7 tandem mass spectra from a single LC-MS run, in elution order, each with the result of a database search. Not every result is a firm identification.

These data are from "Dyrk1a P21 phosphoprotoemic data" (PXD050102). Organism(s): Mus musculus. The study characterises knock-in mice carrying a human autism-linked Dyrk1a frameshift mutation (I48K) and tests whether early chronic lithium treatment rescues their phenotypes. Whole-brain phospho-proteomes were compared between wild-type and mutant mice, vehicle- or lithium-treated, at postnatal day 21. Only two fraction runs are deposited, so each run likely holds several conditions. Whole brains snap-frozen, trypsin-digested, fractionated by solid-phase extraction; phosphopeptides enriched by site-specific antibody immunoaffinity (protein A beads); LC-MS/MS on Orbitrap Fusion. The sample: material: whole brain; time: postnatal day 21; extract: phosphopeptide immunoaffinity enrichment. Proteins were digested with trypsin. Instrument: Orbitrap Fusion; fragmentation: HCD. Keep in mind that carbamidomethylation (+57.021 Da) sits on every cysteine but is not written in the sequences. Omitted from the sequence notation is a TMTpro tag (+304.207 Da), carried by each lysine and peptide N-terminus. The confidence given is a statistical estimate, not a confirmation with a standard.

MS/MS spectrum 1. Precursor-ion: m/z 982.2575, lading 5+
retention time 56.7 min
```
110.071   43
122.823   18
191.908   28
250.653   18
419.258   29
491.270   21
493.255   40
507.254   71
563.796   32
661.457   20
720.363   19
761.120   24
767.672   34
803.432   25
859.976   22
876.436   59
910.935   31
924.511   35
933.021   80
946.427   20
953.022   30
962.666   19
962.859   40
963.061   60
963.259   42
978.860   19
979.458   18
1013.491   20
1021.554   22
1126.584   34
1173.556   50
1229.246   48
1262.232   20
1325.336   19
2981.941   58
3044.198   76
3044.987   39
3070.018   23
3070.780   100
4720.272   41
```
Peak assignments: 720.363 = y7, 1173.556 = y12, 803.432 = y13²⁺, 859.976 = y14²⁺, 953.022 = y16²⁺, 1021.554 = y17²⁺, 419.258 = b1, 876.436 = b6, 1013.491 = b7, 507.254 = b7²⁺, 1126.584 = b8, 563.796 = b8²⁺, 910.935 = b14-H3PO4²⁺, 110.071 = Imm-H
Peptide: NPGSTN[Deamidated]HIPFHEDS[Phospho]PCGSQNSSEHSVIKPSPGDSSGNLSR with an M+1 precursor 90%
Elemental formula: C189[13C]14H316N57[15N]4O76PS

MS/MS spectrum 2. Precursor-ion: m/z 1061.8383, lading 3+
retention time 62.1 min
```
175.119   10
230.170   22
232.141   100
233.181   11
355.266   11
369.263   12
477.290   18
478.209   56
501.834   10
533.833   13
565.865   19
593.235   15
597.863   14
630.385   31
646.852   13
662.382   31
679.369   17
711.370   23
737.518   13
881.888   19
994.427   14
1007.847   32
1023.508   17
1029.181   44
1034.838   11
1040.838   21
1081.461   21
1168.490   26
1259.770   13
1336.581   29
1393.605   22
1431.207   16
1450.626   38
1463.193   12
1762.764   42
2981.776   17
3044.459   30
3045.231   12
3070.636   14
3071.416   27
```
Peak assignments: 175.119 = y1, 232.141 = y2, 478.209 = y4, 593.235 = y5, 994.427 = y9, 1081.461 = y10, 1168.490 = y11, 1336.581 = y13, 1393.605 = y14, 1450.626 = y15, 1762.764 = y18, 881.888 = y18²⁺, 737.518 = b1, 369.263 = b1²⁺, 646.852 = b5²⁺, 711.370 = b6²⁺, 477.290 = b3-H3PO4²⁺, 533.833 = b4-H3PO4²⁺, 597.863 = b5-H3PO4²⁺, 662.382 = b6-H3PO4²⁺, 1029.181 = precursor-H3PO4³⁺
Peptide: KM[Oxidation]S[Phospho]LQEPSQGGPASSSNSLDMN[Deamidated]GR 90%
Elemental formula: C114[13C]14H214N33[15N]4O50PS2

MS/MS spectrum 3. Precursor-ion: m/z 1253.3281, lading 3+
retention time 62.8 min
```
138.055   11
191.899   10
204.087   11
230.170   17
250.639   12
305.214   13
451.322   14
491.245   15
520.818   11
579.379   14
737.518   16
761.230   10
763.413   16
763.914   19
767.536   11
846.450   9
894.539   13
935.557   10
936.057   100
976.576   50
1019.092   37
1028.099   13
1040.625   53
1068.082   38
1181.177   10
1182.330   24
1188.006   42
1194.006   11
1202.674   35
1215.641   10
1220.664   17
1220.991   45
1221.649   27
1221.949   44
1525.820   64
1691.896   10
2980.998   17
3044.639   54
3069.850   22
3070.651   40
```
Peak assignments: 451.322 = y1, 579.379 = y2, 976.576 = y7, 1202.674 = y9, 1525.820 = y12, 763.413 = y12²⁺, 737.518 = b1, 1691.896 = y14-H3PO4, 846.450 = y14-H3PO4²⁺, 935.557 = b9-H3PO4²⁺, 305.214 = intact tag, 763.914 = y12²⁺ M+1, 936.057 = b9-H3PO4²⁺ M+1
Peptide: KTSNSVEKT[Phospho]PS[Phospho]PPEPEPAGTAQK with an M+1 precursor 30% / KTS[Phospho]NSVEKTPS[Phospho]PPEPEPAGTAQK with an M+1 precursor 20% / KTSN[Deamidated]S[Phospho]VEKT[Phospho]PSPPEPEPAGTAQK 15% / KTSNS[Phospho]VEKTPS[Phospho]PPEPEPAGTAQK with an M+1 precursor 10%

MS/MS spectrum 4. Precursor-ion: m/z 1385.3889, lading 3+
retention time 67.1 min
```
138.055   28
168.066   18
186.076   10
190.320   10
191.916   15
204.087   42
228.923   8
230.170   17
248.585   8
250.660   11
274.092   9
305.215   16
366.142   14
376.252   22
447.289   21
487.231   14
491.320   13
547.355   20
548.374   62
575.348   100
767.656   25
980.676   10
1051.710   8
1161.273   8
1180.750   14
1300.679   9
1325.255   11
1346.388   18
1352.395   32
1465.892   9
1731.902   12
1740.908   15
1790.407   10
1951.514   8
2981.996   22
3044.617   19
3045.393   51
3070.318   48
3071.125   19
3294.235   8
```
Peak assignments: 548.374 = y2, 980.676 = y3, 1051.710 = y4, 1180.750 = y5, 1465.892 = y8, 376.252 = b1, 447.289 = b2, 575.348 = b3, 1300.679 = b10, 1740.908 = y24-H3PO4²⁺, 547.355 = a3, 1352.395 = precursor-H3PO4³⁺, 305.215 = intact tag
Peptide: AAQPPTETAESS[Phospho]QAEEEKDAVDEAKPK with an M+1 precursor 40% / AAQPPTETAES[Phospho]SQAEEEKDAVDEAKPK with an M+1 precursor 30% / AAQPPT[Phospho]ETAESSQAEEEKDAVDEAKPK with an M+1 precursor 10%

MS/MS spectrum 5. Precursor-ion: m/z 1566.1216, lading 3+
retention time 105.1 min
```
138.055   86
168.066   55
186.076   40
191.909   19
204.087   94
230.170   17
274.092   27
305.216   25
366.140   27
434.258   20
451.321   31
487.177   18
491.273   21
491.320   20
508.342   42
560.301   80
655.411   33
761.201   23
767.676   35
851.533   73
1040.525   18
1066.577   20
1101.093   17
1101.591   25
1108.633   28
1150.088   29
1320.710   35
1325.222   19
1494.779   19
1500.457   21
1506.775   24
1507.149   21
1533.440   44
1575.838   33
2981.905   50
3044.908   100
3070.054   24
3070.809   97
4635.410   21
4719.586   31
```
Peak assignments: 451.321 = y1, 508.342 = y2, 655.411 = y3, 851.533 = y5, 1108.633 = y7, 1320.710 = y9, 1575.838 = y12, 1150.088 = y20²⁺, 434.258 = b1, 491.273 = b2, 491.320 = y2-NH3, 560.301 = b3-H3PO4, 1066.577 = b14-H3PO4²⁺, 305.216 = intact tag
Peptide: EGS[Phospho]PLKEESLAREDS[Phospho]PLGSPGSQPGTPDEQPVFGK with an M+1 precursor 55% / EGS[Phospho]PLKEESLAREDSPLGS[Phospho]PGSQPGTPDEQPVFGK with an M+1 precursor 20% / EGS[Phospho]PLKEESLAREDSPLGSPGS[Phospho]QPGTPDEQPVFGK with an M+1 precursor 5%

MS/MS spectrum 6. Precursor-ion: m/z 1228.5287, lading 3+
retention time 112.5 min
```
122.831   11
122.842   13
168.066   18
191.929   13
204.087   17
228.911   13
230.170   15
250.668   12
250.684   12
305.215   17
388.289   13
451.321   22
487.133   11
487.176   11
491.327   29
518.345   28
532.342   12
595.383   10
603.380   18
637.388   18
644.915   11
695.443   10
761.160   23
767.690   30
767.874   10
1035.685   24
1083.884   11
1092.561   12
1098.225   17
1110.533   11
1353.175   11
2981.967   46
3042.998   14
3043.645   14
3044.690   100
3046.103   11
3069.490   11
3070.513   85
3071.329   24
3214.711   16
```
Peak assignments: 451.321 = y1, 637.388 = y3, 532.342 = b2, 603.380 = b3, 1035.685 = b4, 518.345 = b4²⁺, 595.383 = b6²⁺, 644.915 = b7²⁺, 695.443 = b8²⁺, 305.215 = intact tag
Peptide: NLAKPGVTS[Phospho]T[Phospho]S[Phospho]DS[Phospho]EDEDDQEGEK 55%

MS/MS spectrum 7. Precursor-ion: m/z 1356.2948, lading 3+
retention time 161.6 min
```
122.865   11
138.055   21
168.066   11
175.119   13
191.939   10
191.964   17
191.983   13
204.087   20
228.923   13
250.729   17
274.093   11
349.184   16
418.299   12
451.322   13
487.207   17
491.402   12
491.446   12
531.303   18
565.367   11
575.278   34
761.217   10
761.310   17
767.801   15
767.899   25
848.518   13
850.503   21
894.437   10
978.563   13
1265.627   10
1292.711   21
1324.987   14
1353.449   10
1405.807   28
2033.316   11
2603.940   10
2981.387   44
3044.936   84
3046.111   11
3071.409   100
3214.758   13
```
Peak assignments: 175.119 = y1, 349.184 = y3, 575.278 = y5, 418.299 = b1, 565.367 = b2, 850.503 = b5, 978.563 = b6, 1292.711 = b9, 1405.807 = b10, 894.437 = y8-H3PO4, 1265.627 = y12-H3PO4
Peptide: LFLGDQTVNLPTSGPGT[Phospho]PDS[Phospho]IEGVSQHLS[Phospho]PESSR 20% / LFLGDQTVNLPTS[Phospho]GPGT[Phospho]PDSIEGVSQHLS[Phospho]PESSR 20% / LFLGDQTVNLPTS[Phospho]GPGTPDS[Phospho]IEGVSQHLS[Phospho]PESSR 15% / LFLGDQTVNLPT[Phospho]SGPGT[Phospho]PDSIEGVSQHLS[Phospho]PESSR 10%